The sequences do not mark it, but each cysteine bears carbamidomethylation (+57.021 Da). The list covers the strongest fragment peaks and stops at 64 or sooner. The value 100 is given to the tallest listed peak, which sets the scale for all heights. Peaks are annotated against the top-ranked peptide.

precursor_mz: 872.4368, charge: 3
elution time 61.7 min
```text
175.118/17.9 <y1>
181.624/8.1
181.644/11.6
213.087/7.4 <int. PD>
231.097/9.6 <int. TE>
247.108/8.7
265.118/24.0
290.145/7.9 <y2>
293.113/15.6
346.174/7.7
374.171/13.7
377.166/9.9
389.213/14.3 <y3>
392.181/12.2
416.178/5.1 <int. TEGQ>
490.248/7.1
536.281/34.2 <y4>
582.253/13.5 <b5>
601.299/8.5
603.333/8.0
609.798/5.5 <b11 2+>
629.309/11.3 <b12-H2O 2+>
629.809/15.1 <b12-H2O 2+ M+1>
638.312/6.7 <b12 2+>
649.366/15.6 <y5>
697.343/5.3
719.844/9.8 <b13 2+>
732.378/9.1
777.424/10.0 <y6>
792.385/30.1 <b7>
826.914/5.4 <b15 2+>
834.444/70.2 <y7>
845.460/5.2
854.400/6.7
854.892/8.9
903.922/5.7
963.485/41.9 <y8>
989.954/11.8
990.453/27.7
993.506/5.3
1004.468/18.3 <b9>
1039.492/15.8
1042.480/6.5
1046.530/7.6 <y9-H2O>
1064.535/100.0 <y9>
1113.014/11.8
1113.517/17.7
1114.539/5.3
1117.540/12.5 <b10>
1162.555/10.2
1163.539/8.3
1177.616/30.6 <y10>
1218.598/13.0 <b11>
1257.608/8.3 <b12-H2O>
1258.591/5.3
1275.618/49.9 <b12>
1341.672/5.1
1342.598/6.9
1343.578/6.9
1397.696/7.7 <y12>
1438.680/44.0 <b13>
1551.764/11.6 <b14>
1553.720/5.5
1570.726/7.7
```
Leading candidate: DDITHPIPDLTGYITEGQIFVDR [confident]
Mods: none
Formula: C117H179N29O39
Theoretical neutral mass: 2614.2915 Da
Explained intensity: 66%
Residues whose order the peaks leave open: D1-H5, P6-I7, P8-D9

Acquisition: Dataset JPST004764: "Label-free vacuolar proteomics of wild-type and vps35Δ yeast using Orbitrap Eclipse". Origin (species): Saccharomyces cerevisiae. Sample conditions: strain: BY4741; material: isolated vacuoles; genotype: vps35 deletion; time: stationary phase. Enzyme used for proteolysis: trypsin. Spectra from Orbitrap Eclipse, fragmentation method HCD.